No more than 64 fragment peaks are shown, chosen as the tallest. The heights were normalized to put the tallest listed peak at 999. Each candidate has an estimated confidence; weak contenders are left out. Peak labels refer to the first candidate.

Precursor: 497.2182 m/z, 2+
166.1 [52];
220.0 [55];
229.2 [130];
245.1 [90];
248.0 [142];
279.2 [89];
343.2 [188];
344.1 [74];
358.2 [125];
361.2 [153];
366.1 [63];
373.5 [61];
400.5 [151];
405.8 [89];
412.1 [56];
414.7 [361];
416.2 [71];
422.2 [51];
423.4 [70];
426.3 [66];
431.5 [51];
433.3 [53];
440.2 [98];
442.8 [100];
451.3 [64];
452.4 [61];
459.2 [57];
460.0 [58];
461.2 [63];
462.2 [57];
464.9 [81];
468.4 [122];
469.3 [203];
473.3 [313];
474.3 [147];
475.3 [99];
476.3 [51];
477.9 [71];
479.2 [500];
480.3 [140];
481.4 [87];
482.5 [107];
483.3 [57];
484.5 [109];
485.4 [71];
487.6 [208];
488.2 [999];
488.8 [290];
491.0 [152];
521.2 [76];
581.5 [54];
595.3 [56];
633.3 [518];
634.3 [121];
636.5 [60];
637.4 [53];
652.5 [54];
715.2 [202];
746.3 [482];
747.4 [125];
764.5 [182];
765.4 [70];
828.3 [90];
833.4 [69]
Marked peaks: 166.1: y1, 279.2: y2, 416.2: y3, 473.3: y4, 633.3: y5, 746.3: y6, 833.4: y7, 248.0: b2, 361.2: b3, 521.2: b4, 715.2: b6, 358.2: b6 2+, 828.3: b7, 414.7: b7 2+, 343.2: b3-H2O, 220.0: a2, 488.2: prec-H2O 2+, 634.3: y5 iso1, 747.4: y6 iso1
Potential peptides:
#1 C(cam)SIC(cam)GHLF [99%]
Modifications: carbamidomethylation on C1 and carbamidomethylation on C4 | Elemental formula: C42H64N12O12S2 | Error: +1.0 ppm | Matched intensity: 48% | Bond coverage: 7 of 7 | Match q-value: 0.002 | Precursor neutral mass: 992.422 Da | Termini: one end was not made by the enzyme

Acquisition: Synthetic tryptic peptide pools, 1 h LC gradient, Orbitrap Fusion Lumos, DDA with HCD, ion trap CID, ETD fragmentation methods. Sample details: run type: standard; material: synthetic tryptic peptide pool. Fragmentation was carried out by CID. MS2 resolution: low (0.5 m/z tolerance). These are synthetic peptides, not a digest.